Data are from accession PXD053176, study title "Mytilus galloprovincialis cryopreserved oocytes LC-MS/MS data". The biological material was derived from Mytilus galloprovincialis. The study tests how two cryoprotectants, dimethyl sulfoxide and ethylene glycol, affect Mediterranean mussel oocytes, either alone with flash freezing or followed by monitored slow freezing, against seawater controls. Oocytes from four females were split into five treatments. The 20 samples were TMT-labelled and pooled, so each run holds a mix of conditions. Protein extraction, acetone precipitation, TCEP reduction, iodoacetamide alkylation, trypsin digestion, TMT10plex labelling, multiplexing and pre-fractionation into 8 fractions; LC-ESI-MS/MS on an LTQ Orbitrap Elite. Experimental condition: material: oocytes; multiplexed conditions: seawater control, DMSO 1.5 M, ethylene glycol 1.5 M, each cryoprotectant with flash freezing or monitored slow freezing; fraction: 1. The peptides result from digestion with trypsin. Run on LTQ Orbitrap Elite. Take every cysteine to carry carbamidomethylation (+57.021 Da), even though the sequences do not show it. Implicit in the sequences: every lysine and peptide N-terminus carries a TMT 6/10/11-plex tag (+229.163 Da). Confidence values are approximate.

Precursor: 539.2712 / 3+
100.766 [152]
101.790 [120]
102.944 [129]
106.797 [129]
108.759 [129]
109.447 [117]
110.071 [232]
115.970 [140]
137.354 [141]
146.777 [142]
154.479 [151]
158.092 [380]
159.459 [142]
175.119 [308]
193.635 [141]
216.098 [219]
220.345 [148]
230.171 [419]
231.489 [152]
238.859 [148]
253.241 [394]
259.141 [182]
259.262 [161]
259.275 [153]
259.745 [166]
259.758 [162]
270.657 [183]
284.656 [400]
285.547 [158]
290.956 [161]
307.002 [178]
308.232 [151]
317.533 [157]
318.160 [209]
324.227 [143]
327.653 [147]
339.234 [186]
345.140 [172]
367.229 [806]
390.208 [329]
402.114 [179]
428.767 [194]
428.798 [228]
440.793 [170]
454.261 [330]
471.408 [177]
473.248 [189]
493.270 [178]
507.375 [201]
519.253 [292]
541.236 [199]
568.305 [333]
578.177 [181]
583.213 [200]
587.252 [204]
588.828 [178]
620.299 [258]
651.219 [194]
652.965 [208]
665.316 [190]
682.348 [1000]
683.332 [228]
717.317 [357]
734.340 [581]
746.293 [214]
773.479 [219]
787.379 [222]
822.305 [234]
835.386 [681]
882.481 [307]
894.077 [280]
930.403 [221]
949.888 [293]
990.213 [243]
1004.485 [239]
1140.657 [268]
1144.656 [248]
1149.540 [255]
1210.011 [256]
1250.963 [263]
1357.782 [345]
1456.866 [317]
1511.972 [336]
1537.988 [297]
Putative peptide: HSNNVTNTENTR
Confidence: confident, 99%
PTMs: only the fixed ones; Monoisotopic mass: 1614.7913 Da; Precursor mass error: +0.3 ppm; Share of listed intensity explained: 36%; Bonds covered: 10 of 11; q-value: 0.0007; Protein: Pecanex-like protein (MGAL_10B041401, A0A8B6CML6); Protein positions: 852-863; Organism: Mytilus galloprovincialis; Neutral mass: 1614.792 Da; Residues whose order the peaks leave open: N10-T11
Fragment ions: 682.348 = b4, 367.229 = b1, 835.386 = y7, 734.340 = y6, 230.171 = cleaved tag, 284.656 = b3++, 158.092 = y1-NH3, 717.317 = y6-NH3, 568.305 = b3, 454.261 = b2, 390.208 = y3, 175.119 = y1, 519.253 = y4, 620.299 = y5, 110.071 = imm(H), 665.316 = b4-NH3, 339.234 = a1, 259.141 = y2-NH3, 345.140 = internal-NTE